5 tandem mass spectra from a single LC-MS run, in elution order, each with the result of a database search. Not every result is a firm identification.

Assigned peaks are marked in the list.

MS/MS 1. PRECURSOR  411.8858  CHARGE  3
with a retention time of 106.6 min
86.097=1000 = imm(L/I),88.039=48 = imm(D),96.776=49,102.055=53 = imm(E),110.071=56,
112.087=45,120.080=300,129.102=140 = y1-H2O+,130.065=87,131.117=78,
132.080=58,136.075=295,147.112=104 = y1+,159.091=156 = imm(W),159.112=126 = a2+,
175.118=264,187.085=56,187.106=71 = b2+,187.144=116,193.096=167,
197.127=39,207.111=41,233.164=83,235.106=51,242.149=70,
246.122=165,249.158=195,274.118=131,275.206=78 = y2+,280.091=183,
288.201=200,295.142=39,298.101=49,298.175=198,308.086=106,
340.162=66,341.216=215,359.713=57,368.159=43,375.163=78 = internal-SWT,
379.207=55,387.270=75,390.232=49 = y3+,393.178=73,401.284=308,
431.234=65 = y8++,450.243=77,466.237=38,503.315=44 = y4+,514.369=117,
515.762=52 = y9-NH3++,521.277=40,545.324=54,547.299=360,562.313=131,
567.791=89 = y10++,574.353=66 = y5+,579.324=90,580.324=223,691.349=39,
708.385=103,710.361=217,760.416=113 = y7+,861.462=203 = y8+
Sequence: VSWTGEALDKK, probability 99%
Modifications: none
Chemical formula: C55H88N14O18
Theoretical neutral mass: 1232.6401 Da

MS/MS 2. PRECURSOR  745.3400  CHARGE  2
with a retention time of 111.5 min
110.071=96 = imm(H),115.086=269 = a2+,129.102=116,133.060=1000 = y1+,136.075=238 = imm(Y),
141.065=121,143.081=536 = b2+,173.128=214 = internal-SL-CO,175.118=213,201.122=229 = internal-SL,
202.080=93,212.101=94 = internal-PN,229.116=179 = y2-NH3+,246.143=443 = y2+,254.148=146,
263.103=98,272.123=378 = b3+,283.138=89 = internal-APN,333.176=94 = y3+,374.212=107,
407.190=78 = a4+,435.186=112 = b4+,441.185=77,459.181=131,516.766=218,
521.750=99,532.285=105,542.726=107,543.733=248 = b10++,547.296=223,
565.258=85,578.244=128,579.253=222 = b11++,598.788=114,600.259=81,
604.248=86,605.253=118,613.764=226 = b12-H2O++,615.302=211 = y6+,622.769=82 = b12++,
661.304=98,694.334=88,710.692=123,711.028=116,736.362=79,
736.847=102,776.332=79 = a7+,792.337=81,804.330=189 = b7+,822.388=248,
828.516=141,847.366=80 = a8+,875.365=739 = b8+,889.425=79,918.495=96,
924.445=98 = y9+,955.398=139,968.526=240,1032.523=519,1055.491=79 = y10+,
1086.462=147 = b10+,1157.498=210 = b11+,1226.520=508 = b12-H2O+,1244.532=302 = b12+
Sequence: AAEYMTHAPNASLN, probability 70% / AAEYMTHAPNASIN, probability 25%

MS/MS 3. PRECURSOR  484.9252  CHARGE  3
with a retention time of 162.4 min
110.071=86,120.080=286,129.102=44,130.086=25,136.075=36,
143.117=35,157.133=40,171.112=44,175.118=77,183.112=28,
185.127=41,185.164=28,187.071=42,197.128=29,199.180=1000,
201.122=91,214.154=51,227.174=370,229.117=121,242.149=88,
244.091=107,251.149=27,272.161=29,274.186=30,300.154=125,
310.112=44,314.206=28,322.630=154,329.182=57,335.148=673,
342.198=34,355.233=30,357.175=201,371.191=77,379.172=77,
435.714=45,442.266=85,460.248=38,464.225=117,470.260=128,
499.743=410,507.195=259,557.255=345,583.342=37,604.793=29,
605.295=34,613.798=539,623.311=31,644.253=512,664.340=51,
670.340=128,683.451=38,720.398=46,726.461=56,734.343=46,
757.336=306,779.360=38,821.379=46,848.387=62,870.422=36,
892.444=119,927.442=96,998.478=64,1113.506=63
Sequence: not identified

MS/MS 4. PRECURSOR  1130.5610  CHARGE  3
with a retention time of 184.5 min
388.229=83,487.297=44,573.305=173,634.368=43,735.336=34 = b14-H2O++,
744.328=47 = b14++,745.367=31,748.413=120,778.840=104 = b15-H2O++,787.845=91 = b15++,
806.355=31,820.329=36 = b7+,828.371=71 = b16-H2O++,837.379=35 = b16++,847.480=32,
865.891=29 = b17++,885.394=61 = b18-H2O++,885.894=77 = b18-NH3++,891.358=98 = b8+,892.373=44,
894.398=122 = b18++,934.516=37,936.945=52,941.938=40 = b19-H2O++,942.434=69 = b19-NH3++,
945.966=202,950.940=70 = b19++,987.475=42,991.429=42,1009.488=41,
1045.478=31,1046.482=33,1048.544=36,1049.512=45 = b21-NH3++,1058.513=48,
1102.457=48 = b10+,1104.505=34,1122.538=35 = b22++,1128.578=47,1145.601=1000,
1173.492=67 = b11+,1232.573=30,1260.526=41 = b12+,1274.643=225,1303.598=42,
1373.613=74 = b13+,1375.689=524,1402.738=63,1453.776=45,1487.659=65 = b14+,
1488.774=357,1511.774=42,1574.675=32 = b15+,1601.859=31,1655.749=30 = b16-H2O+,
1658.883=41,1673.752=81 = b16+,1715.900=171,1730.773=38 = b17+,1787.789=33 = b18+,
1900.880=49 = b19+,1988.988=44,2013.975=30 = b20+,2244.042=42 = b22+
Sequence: AAEYM[+15.9949]THAPNASINSVGGIITEPNAVNFVNLR picked at isotope +3, probability 25% / AAEYM[+15.9949]THAPNASINSVGGIITEPNAVN[+0.9840]FVNLR picked at isotope +2, probability 25% / AAEYM[+15.9949]THAPNASINSVGGIITEPNAVNFVN[+0.9840]LR picked at isotope +2, probability 20% / AAEYM[+15.9949]THAPNASINSVGGIITEPN[+0.9840]AVNFVNLR picked at isotope +2, probability 15%

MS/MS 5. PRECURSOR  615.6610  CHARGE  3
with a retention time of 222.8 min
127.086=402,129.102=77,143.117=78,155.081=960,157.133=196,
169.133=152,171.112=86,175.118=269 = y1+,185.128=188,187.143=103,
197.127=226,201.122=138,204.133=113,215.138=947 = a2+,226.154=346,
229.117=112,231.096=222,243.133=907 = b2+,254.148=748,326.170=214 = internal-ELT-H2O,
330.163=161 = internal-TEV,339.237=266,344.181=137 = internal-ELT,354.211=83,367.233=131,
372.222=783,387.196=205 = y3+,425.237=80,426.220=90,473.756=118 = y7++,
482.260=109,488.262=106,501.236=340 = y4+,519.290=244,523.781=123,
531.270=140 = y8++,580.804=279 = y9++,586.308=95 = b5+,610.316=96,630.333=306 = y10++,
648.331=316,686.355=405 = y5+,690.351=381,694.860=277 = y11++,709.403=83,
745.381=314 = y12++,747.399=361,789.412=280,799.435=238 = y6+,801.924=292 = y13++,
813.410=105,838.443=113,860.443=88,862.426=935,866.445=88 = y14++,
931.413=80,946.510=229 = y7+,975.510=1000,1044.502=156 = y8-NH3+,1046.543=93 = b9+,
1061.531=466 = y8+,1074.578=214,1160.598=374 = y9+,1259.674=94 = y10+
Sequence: LELTEVVDFLK[+57.0215]NPDR, probability 75%

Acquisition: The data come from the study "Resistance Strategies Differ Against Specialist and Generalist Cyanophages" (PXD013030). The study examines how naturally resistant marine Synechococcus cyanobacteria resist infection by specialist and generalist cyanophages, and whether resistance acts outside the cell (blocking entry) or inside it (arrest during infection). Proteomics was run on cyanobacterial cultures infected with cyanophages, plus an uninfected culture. Experimental condition: organism: Synechococcus; treatment: cyanophage infection. Enzymatic digestion was performed using trypsin. Instrument: Q Exactive; fragmentation: HCD.